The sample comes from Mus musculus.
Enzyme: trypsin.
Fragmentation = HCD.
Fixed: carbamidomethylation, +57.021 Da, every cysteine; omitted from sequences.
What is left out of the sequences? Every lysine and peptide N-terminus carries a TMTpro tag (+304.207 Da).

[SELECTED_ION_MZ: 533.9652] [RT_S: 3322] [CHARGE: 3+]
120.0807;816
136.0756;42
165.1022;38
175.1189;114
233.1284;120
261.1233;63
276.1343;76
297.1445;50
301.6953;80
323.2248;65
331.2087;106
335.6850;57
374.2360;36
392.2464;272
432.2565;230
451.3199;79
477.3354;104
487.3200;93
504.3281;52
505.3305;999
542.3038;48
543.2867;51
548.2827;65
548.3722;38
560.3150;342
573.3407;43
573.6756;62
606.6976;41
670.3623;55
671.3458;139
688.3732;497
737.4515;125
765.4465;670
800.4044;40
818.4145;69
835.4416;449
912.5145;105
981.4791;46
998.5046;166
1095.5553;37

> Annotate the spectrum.
175.1189 y1 +R | 331.2087 y3 +GV | 432.2565 y4 +T | 560.3150 y5 +Q | 688.3732 y6 +Q | 835.4416 y7 +F | 998.5046 y8 +Y | 1095.5553 y9 +P | 548.2827 y9²⁺ | 392.2464 b1 +S | 505.3305 b2 +I | 765.4465 b4 +PY | 912.5145 b5 +F | 542.3038 y5-H2O | 543.2867 y5-NH3 | 670.3623 y6-H2O | 671.3458 y6-NH3 | 335.6850 y6-H2O²⁺ | 818.4145 y7-NH3 | 981.4791 y8-NH3 | 487.3200 b2-H2O | 477.3354 a2 | 737.4515 a4 | 233.1284 internal-PY-CO | 261.1233 internal-PY | 276.1343 internal-FQ | 120.0807 imm F | 136.0756 imm Y

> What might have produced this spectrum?
SIPYFQQTGVR, 99%

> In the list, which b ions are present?
b1, b2, b4 and b5.

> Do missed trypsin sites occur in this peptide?
There are none.

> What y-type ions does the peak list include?
y1, y3, y4, y5, y6, y7, y8 and y9.